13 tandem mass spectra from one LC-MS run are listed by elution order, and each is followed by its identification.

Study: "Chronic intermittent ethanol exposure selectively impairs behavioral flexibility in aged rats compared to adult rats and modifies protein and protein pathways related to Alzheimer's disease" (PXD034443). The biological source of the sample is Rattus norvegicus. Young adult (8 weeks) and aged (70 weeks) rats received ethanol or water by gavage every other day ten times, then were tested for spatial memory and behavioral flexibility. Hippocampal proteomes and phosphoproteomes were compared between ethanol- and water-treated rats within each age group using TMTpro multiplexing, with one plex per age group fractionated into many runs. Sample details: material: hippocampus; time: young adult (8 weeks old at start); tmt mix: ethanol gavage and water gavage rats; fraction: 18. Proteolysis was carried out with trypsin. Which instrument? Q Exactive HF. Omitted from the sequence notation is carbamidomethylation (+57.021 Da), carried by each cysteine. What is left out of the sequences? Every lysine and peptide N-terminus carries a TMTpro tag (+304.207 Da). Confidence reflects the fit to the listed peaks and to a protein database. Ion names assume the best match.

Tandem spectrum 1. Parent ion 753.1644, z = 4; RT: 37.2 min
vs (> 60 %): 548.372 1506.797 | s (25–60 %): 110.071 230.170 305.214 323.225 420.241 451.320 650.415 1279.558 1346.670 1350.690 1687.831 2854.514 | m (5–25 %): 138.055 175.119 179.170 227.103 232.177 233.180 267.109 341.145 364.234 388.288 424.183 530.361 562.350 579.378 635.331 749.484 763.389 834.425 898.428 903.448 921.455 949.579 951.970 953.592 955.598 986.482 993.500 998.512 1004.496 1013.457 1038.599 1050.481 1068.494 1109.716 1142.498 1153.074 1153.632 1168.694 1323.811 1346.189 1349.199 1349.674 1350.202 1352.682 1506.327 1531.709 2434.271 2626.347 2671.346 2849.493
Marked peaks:
* 451.320 = y1 +K
* 548.372 = y2 +P
* 1109.716 = y4 +EK
* 1323.811 = y6 +VD
* 420.241 = b1 +D
* 1038.599 = b4 +GKE
* 1153.632 = b5 +D
* 530.361 = y2-H2O
* 305.214 = intact tag
Peptide call: DGKEDETSTDVDEKPK [0.90]
Backbone bonds with an ion: 7 of 15; Organism: Rattus norvegicus; Precursor neutral mass: 3008.628 Da

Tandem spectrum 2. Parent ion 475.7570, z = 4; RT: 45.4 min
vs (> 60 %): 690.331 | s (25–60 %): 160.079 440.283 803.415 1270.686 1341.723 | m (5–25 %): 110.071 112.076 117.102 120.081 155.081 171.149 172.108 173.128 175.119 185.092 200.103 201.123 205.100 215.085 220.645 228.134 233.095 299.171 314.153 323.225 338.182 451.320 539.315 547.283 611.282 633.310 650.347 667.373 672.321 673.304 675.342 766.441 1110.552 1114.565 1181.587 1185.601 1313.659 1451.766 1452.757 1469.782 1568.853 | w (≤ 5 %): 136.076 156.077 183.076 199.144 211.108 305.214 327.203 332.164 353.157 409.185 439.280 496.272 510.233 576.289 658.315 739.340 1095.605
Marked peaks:
* 175.119 = y1 +R
* 338.182 = y2 +Y
* 576.289 = y4 +TH
* 633.310 = y5 +G
* 690.331 = y6 +G
* 803.415 = y7 +I
* 672.321 = y6-H2O
* 673.304 = y6-NH3
* 228.134 = internal IGG
* 299.171 = internal VQA
* 327.203 = internal VVQ
* 353.157 = internal GGTH
* 110.071 = immonium H
* 136.076 = immonium Y
* 305.214 = intact tag
Peptide call: MTVVQAYIGGTHYR [0.90]
Backbone bonds with an ion: 6 of 13; Precursor neutral mass: 1898.999 Da

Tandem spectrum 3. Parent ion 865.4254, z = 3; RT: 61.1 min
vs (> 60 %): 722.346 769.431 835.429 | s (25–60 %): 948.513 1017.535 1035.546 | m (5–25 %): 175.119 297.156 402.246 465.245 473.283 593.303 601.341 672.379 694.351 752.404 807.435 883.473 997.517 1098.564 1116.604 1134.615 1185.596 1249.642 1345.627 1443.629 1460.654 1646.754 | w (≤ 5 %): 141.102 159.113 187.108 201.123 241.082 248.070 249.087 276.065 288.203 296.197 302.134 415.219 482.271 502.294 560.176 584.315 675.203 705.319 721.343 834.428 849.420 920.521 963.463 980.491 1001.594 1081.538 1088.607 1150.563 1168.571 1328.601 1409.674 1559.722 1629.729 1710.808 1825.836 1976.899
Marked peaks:
* 175.119 = y1 +R
* 288.203 = y2 +L
* 402.246 = y3 +N
* 473.283 = y4 +A
* 601.341 = y5 +Q
* 672.379 = y6 +A
* 769.431 = y7 +P
* 883.473 = y8 +N
* 997.517 = y9 +N
* 1098.564 = y10 +T
* 1185.596 = y11 +S
* 1345.627 = y12 +C
* 1460.654 = y13 +D
* 1559.722 = y14 +V
* 1646.754 = y15 +S
* 465.245 = b1 +C
* 593.303 = b2 +Q
* 722.346 = b3 +E
* 835.429 = b4 +I
* 948.513 = b5 +L
* 1035.546 = b6 +S
* 1134.615 = b7 +V
* 1249.642 = b8 +D
* 1409.674 = b9 +C
* 1825.836 = b13
* 584.315 = y5-NH3
* 752.404 = y7-NH3
* 980.491 = y9-NH3
* 1081.538 = y10-NH3
* 1168.571 = y11-NH3
* 1328.601 = y12-NH3
* 1443.629 = y13-NH3
* 1629.729 = y15-NH3
* 705.319 = b3-NH3
* 1017.535 = b6-H2O
* 1116.604 = b7-H2O
* 1976.899 = b15-NH3
* 694.351 = a3
* 807.435 = a4
* 920.521 = a5
* 159.113 = internal SV-CO
* 187.108 = internal SV
* 201.123 = internal LS
* 248.070 = internal CS
* 276.065 = internal DC
* 297.156 = internal PAQ
* 302.134 = internal SVD
* 415.219 = internal LSVD
Peptide call: CQEILSVDCSTNNPAQANLR [0.99]
Backbone bonds with an ion: 19 of 19; Precursor neutral mass: 2593.254 Da

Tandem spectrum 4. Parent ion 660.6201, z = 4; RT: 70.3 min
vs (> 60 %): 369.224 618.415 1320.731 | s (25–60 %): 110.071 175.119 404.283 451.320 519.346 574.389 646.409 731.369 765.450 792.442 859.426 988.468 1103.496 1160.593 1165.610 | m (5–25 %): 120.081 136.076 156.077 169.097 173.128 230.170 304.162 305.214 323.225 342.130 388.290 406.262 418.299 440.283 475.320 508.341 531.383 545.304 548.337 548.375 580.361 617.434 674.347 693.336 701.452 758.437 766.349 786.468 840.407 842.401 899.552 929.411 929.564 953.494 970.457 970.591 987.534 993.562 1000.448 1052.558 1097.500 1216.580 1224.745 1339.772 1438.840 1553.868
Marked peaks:
* 451.320 = y1 +K
* 580.361 = y2 +E
* 792.442 = y4 +PD
* 1224.745 = y5 +K
* 1339.772 = y6 +D
* 1438.840 = y7 +V
* 1553.868 = y8 +D
* 418.299 = b1 +L
* 531.383 = b2 +L
* 646.409 = b3 +D
* 987.534 = b6 +PED
* 618.415 = a3
* 342.130 = internal DPE
* 305.214 = intact tag
Peptide call: LLDPEDVDVDKPDEK [0.99]
Backbone bonds with an ion: 11 of 14; Organism: Rattus norvegicus; Precursor neutral mass: 2638.451 Da

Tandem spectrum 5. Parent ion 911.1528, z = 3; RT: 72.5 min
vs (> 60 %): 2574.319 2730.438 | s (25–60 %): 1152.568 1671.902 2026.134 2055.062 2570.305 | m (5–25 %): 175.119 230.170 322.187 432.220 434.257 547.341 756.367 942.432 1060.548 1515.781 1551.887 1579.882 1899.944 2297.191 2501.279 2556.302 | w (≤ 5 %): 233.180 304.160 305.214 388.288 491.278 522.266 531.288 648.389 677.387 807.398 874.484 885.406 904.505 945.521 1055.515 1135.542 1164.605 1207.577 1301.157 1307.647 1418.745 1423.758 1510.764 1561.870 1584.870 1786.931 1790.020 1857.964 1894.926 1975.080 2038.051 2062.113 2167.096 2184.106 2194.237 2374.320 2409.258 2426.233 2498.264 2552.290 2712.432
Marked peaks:
* 175.119 = y1 +R
* 322.187 = y2 +F
* 522.266 = y4 +AE
* 756.367 = y6 +SF
* 885.406 = y7 +E
* 942.432 = y8 +G
* 1055.515 = y9 +L
* 1152.568 = y10 +P
* 1584.870 = y11 +K
* 1671.902 = y12 +S
* 1786.931 = y13 +D
* 1857.964 = y14 +A
* 434.257 = b1 +E
* 547.341 = b2 +L
* 874.484 = b5 +EPT
* 945.521 = b6 +A
* 1060.548 = b7 +D
* 1579.882 = b9 +SK
* 1790.020 = b11 +PL
* 1135.542 = y10-NH3
* 2038.051 = y16-H2O
* 2167.096 = y17-H2O
* 1561.870 = b9-H2O
* 648.389 = a3
* 1551.887 = a9
* 904.505 = internal PTADSK
* 305.214 = intact tag
Peptide call: ELEPTADSKPLGESFAEFR [0.99]
Backbone bonds with an ion: 14 of 18; Organism: Rattus norvegicus; Precursor neutral mass: 2730.437 Da

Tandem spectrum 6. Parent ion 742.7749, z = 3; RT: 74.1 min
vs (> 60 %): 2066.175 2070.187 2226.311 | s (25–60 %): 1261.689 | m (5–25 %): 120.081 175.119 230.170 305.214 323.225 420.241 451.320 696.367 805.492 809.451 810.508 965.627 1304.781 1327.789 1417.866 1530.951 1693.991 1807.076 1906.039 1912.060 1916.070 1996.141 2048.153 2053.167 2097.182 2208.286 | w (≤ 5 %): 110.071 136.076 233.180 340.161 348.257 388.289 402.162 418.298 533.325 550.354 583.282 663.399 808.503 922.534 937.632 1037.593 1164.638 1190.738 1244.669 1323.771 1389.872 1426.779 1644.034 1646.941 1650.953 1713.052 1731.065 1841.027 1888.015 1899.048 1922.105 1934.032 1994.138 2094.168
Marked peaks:
* 175.119 = y1 +R
* 583.282 = y5
* 696.367 = y6 +L
* 809.451 = y7 +L
* 922.534 = y8 +I
* 1164.638 = y10 +QN
* 1261.689 = y11 +P
* 1693.991 = y12 +K
* 1807.076 = y13 +L
* 420.241 = b1 +D
* 533.325 = b2 +L
* 965.627 = b3 +K
* 1190.738 = b5 +PQ
* 1304.781 = b6 +N
* 1417.866 = b7 +I
* 1530.951 = b8 +L
* 1644.034 = b9 +L
* 1731.065 = b10 +S
* 1244.669 = y11-NH3
* 1713.052 = b10-H2O
* 937.632 = a3
* 1389.872 = a7
* 2226.311 = prec
* 340.161 = internal PQN
* 136.076 = immonium Y
* 305.214 = intact tag
Peptide call: DLKPQNILLSYASR [0.99]
Backbone bonds with an ion: 11 of 13; Organism: Rattus norvegicus; Precursor neutral mass: 2225.303 Da

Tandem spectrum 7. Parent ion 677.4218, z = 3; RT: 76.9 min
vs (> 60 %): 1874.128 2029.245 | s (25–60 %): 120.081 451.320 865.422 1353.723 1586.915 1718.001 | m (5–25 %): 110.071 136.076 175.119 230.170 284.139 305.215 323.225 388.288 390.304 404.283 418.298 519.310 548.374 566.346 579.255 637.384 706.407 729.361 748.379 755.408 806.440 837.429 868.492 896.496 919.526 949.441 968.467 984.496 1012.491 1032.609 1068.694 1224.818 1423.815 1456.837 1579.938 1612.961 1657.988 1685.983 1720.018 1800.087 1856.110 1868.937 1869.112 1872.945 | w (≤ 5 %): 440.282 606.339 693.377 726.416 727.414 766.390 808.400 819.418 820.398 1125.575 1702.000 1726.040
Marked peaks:
* 451.320 = y1 +K
* 566.346 = y2 +D
* 1224.818 = y5 +ILK
* 1612.961 = y8 +CLD
* 418.298 = b1 +I
* 806.440 = b4 +CLD
* 919.526 = b5 +I
* 1032.609 = b6 +L
* 1579.938 = b8 +KD
* 390.304 = a1
* 305.215 = intact tag
Peptide call: ICLDILKDK [0.90]
Backbone bonds with an ion: 6 of 8; Precursor neutral mass: 2029.244 Da

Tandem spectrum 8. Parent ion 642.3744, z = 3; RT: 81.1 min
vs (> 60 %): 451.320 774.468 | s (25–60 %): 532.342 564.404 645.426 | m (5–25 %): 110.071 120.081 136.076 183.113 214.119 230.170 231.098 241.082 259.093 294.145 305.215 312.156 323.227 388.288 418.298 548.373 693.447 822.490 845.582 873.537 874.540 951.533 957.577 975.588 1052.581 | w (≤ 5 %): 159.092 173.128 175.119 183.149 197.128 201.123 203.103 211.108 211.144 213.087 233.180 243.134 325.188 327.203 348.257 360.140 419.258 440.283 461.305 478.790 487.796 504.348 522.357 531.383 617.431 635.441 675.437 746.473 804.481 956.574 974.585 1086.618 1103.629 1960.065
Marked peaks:
* 451.320 = y1 +K
* 564.404 = y2 +L
* 693.447 = y3 +E
* 822.490 = y4 +E
* 951.533 = y5 +E
* 1052.581 = y6 +T
* 419.258 = b2 +GG
* 532.342 = b3 +L
* 645.426 = b4 +I
* 774.468 = b5 +E
* 873.537 = b6 +V
* 974.585 = b7 +T
* 1103.629 = b8 +E
* 675.437 = y3-H2O
* 804.481 = y4-H2O
* 956.574 = b7-H2O
* 504.348 = a3
* 617.431 = a4
* 746.473 = a5
* 173.128 = internal VT-CO
* 183.113 = internal VT-H2O
* 201.123 = internal VT
* 203.103 = internal TE-CO
* 213.087 = internal TE-H2O
* 231.098 = internal TE
* 241.082 = internal EE-H2O
* 243.134 = internal IE
* 259.093 = internal EE
* 360.140 = internal TEE
* 305.215 = intact tag
* 874.540 = b6 iso1
Peptide call: GGLIEVTEEELK [0.99]
Backbone bonds with an ion: 10 of 11; Organism: Rattus norvegicus; Precursor neutral mass: 1924.101 Da

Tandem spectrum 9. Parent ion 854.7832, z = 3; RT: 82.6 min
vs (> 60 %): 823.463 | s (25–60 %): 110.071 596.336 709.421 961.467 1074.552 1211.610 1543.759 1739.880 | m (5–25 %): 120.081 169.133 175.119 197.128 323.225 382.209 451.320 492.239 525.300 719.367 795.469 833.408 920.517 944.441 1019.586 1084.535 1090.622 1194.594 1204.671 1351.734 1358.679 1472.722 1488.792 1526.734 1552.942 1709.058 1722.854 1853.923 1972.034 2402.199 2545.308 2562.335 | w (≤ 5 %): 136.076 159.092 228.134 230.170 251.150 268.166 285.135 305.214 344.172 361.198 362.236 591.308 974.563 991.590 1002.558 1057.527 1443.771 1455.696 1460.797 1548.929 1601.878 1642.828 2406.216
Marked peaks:
* 175.119 = y1 +R
* 361.198 = y2 +W
* 492.239 = y3 +M
* 591.308 = y4 +V
* 719.367 = y6 +GA
* 833.408 = y7 +N
* 961.467 = y8 +Q
* 1074.552 = y9 +L
* 1211.610 = y10 +H
* 1358.679 = y11 +F
* 1472.722 = y12 +N
* 1543.759 = y13 +A
* 1642.828 = y14 +V
* 1739.880 = y15 +P
* 1853.923 = y16 +N
* 362.236 = b1 +G
* 525.300 = b2 +Y
* 596.336 = b3 +A
* 709.421 = b4 +L
* 823.463 = b5 +N
* 920.517 = b6 +P
* 1019.586 = b7 +V
* 1090.622 = b8 +A
* 1204.671 = b9 +N
* 1351.734 = b10 +F
* 1488.792 = b11 +H
* 1601.878 = b12 +L
* 1972.034 = b16
* 344.172 = y2-NH3
* 944.441 = y8-NH3
* 1057.527 = y9-NH3
* 1455.696 = y12-NH3
* 1526.734 = y13-NH3
* 1722.854 = y15-NH3
* 1002.558 = b7-NH3
* 795.469 = a5
* 991.590 = a7
* 1460.797 = a11
* 2562.335 = prec
* 169.133 = internal PV-CO
* 197.128 = internal PV
* 228.134 = internal LN
* 251.150 = internal HL
* 268.166 = internal PVA
* 285.135 = internal FH
* 382.209 = internal NPVA
* 110.071 = immonium H
* 120.081 = immonium F
* 136.076 = immonium Y
* 159.092 = immonium W
* 305.214 = intact tag
Peptide call: GYALNPVANFHLQNGAVMWR [0.99]
Backbone bonds with an ion: 18 of 19; Organism: Rattus norvegicus; Precursor neutral mass: 2561.328 Da

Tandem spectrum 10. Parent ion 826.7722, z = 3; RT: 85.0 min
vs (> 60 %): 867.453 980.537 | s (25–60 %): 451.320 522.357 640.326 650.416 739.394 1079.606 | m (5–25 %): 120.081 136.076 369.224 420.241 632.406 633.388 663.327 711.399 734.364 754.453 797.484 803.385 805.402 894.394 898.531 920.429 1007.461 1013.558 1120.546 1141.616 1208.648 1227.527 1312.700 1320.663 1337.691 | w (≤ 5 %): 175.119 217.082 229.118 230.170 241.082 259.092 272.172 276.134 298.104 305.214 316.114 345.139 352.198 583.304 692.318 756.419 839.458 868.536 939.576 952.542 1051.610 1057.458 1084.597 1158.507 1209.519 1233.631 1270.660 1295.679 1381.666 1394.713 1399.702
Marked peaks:
* 451.320 = y1 +K
* 522.357 = y2 +A
* 650.416 = y3 +Q
* 797.484 = y4 +F
* 898.531 = y5 +T
* 1013.558 = y6 +D
* 1084.597 = y7 +A
* 1141.616 = y8 +G
* 1270.660 = y9 +E
* 1399.702 = y10 +E
* 420.241 = b1 +D
* 583.304 = b2 +Y
* 640.326 = b3 +G
* 739.394 = b4 +V
* 867.453 = b5 +Q
* 980.537 = b6 +L
* 1079.606 = b7 +V
* 1208.648 = b8 +E
* 1337.691 = b9 +E
* 1394.713 = b10 +G
* 632.406 = y3-H2O
* 633.388 = y3-NH3
* 1320.663 = b9-NH3
* 711.399 = a4
* 839.458 = a5
* 952.542 = a6
* 1051.610 = a7
* 217.082 = internal DT
* 229.118 = internal VE
* 241.082 = internal EE-H2O
* 259.092 = internal EE
* 276.134 = internal FQ
* 298.104 = internal EEG-H2O
* 316.114 = internal EEG
* 345.139 = internal GADT
* 120.081 = immonium F
* 136.076 = immonium Y
* 305.214 = intact tag
Peptide call: DYGVQLVEEGADTFQAK [0.99]
Backbone bonds with an ion: 16 of 16; Organism: Rattus norvegicus; Precursor neutral mass: 2477.295 Da
Probably co-isolated: DGEGACYTSLISDICYPPR/3 at m/z 826.72, with y1 175.119, y2 272.172, y3 369.224, b4 663.327, y5 692.318, b5 734.364, y6 805.402, b6 894.394, y7 920.429, y8 1007.461, b7 1057.458, y9 1120.546, b8 1158.507, y10 1233.631

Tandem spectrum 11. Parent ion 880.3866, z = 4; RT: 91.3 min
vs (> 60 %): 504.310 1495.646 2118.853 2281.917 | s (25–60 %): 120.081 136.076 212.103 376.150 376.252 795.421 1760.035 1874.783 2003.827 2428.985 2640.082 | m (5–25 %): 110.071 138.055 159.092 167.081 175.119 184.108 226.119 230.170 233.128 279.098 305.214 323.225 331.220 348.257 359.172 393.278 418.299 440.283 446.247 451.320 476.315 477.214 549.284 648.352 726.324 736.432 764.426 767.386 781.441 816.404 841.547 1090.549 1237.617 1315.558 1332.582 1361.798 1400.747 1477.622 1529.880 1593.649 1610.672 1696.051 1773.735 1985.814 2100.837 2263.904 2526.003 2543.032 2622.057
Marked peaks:
* 175.119 = y1 +R
* 331.220 = y2 +R
* 446.247 = y3 +D
* 1332.582 = y11
* 1495.646 = y12 +Y
* 1610.672 = y13 +D
* 1773.735 = y14 +Y
* 1874.783 = y15 +T
* 2003.827 = y16 +E
* 2118.853 = y17 +D
* 2281.917 = y18 +Y
* 2428.985 = y19 +F
* 2543.032 = y20 +N
* 2640.082 = y21 +P
* 376.252 = b1 +A
* 504.310 = b2 +Q
* 764.426 = b4 +PY
* 1090.549 = b7 +DPN
* 1237.617 = b8 +F
* 1315.558 = y11-NH3
* 1593.649 = y13-NH3
* 1985.814 = y16-H2O
* 2100.837 = y17-H2O
* 2263.904 = y18-H2O
* 2526.003 = y20-NH3
* 2622.057 = y21-H2O
* 348.257 = a1
* 476.315 = a2
* 736.432 = a4
* 184.108 = internal PN-CO
* 212.103 = internal PN
* 226.119 = internal QP
* 279.098 = internal YD
* 359.172 = internal PNF
* 376.150 = internal PYD
* 120.081 = immonium F
* 136.076 = immonium Y
* 305.214 = intact tag
Peptide call: AQPYDPNFYDETYDYGGFTMMFDDRR [0.99]
Backbone bonds with an ion: 17 of 25; Precursor neutral mass: 3517.517 Da

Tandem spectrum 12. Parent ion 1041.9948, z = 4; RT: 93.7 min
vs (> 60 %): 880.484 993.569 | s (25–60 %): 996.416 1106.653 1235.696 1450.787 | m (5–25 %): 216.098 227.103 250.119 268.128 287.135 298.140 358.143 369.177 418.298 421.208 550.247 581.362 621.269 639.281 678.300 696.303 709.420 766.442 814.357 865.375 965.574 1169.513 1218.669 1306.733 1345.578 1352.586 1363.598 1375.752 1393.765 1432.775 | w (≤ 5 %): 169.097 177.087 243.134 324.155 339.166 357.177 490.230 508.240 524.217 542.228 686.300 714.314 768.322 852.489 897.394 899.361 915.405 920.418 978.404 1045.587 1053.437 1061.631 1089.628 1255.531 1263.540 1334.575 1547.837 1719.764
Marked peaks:
* 177.087 = y2 +SA
* 550.247 = y6
* 678.300 = y7 +Q
* 1363.598 = y14
* 1719.764 = y18
* 418.298 = b1 +L
* 581.362 = b2 +Y
* 709.420 = b3 +Q
* 766.442 = b4 +G
* 880.484 = b5 +N
* 993.569 = b6 +L
* 1106.653 = b7 +L
* 1235.696 = b8 +E
* 1306.733 = b9 +A
* 1393.765 = b10 +S
* 1450.787 = b11 +G
* 1547.837 = b12 +P
* 287.135 = y3-H2O
* 978.404 = y10-NH3
* 1345.578 = y14-H2O
* 1089.628 = b7-NH3
* 1218.669 = b8-NH3
* 1375.752 = b10-H2O
* 1432.775 = b11-H2O
* 852.489 = a5
* 965.574 = a6
* 169.097 = internal AP
* 216.098 = internal SQ
* 227.103 = internal PE
* 243.134 = internal LE
* 298.140 = internal PAE
* 324.155 = internal PPE
* 339.166 = internal SGPP
* 357.177 = internal PSTA
* 358.143 = internal MPE
* 369.177 = internal APAE
* 421.208 = internal PPPE
* 508.240 = internal PPPES
* 542.228 = internal PPESM
* 639.281 = internal PPPESM
Peptide call: LYQGNLLEASGPPPESMPEMPSTAPAEASTEQTGSQSA [0.90]
Backbone bonds with an ion: 17 of 37; Organism: Rattus norvegicus; Precursor neutral mass: 4163.950 Da

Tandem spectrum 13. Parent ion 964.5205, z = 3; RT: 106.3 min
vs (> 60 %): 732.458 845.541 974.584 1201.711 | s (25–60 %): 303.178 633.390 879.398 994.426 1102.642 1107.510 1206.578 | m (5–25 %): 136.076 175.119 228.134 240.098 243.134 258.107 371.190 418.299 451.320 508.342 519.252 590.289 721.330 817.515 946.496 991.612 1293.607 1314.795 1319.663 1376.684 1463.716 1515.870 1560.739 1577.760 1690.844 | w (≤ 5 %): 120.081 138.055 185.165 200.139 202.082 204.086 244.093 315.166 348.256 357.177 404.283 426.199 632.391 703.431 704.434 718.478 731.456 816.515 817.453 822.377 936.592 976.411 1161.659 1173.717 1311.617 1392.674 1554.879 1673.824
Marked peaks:
* 175.119 = y1 +R
* 303.178 = y2 +Q
* 519.252 = y4 +TD
* 590.289 = y5 +A
* 721.330 = y6 +M
* 822.377 = y7 +T
* 879.398 = y8 +G
* 994.426 = y9 +D
* 1107.510 = y10 +I
* 1206.578 = y11 +V
* 1319.663 = y12 +L
* 1376.684 = y13 +G
* 1463.716 = y14 +S
* 1577.760 = y15 +N
* 1690.844 = y16 +L
* 418.299 = b1 +L
* 633.390 = b3 +TN
* 732.458 = b4 +V
* 845.541 = b5 +L
* 974.584 = b6 +E
* 1102.642 = b7 +Q
* 1201.711 = b8 +V
* 1314.795 = b9 +L
* 1515.870 = b11 +NS
* 976.411 = y9-H2O
* 1560.739 = y15-NH3
* 1673.824 = y16-NH3
* 1554.879 = b12-H2O
* 1173.717 = a8
* 200.139 = internal QV-CO
* 202.082 = internal NS
* 228.134 = internal QV
* 240.098 = internal EQ-H2O
* 243.134 = internal LE
* 244.093 = internal DQ
* 258.107 = internal EQ
* 315.166 = internal TNV
* 357.177 = internal EQV
* 371.190 = internal LEQ
Peptide call: LTNVLEQVLNSGLVIDGTMATDQR [0.99]
Backbone bonds with an ion: 21 of 23; Precursor neutral mass: 2890.540 Da